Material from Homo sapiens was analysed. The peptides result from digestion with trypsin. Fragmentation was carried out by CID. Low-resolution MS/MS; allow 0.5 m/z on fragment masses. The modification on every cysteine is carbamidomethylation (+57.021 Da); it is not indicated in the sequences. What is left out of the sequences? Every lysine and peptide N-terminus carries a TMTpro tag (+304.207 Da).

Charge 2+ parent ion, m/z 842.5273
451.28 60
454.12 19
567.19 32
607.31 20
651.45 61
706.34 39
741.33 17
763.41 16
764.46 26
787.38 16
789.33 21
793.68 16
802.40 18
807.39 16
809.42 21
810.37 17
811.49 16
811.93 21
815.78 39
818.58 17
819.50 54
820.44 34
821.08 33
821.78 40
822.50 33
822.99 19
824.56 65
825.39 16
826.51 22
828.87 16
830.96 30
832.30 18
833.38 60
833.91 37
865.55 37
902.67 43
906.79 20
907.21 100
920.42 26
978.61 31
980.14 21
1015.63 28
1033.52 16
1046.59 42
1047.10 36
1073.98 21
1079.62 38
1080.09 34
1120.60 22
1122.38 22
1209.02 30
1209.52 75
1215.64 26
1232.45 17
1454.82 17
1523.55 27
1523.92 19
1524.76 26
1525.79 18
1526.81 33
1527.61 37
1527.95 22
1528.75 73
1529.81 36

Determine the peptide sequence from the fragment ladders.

The neutral mass is 1683.040 Da for the 2+ precursor at m/z 842.5273.

Series: y; read from: C-terminus; start: water plus a proton (19.018):
y1 451.28: +432.26 = K(+304.21)
y3 651.45: +200.17 = perhaps A + E, or L/I + S, or T + V (order unknown)
y4 764.46: +113.01 = L/I
y5 865.55: +101.09 = T
y6 978.61: +113.06 = L/I
Delta mass, final y ion to intact peptide (MH+): 705.44 = an open gap

b series, reading in from the N-terminus, initial value a proton (1.007):
b ion 607.31: +606.30 = an open gap
b ion 706.34: +99.03 = V
b ion 819.50: +113.16 = L/I
b ion 920.42: +100.92 = T
b ion 1033.52: +113.10 = L/I
b ion 1120.60: +87.08 = S
Gap from the last b ion to MH+ - H2O: 545.44 = perhaps K(+304.21) + L/I (order unknown)

Between the cleavages of b 1120.60 and y 451.28, by the precursor mass: 113.17 = L/I

The steps fix [606.30]VLTLSLK, where a mass stands for residues that they leave open. L is written for L/I.

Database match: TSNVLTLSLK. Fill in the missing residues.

[TMTpro]-TSN weighs 606.330, for the gap of 606.30.
Peptide mass: 1683.043 Da (calculated).

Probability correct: 99%
Assigned peaks:
| m/z | ion |
|---|---|
| 451.28 | y1 |
| 651.45 | y3 |
| 764.46 | y4 |
| 865.55 | y5 |
| 978.61 | y6 |
| 607.31 | b3 |
| 706.34 | b4 |
| 819.50 | b5 |
| 920.42 | b6 |
| 1033.52 | b7 |
| 1120.60 | b8 |
| 802.40 | b5-NH3 |
| 1015.63 | b7-H2O |
| 1215.64 | b9-H2O |
| 833.38 | precursor-H2O++ |
| 820.44 | b5 isotope |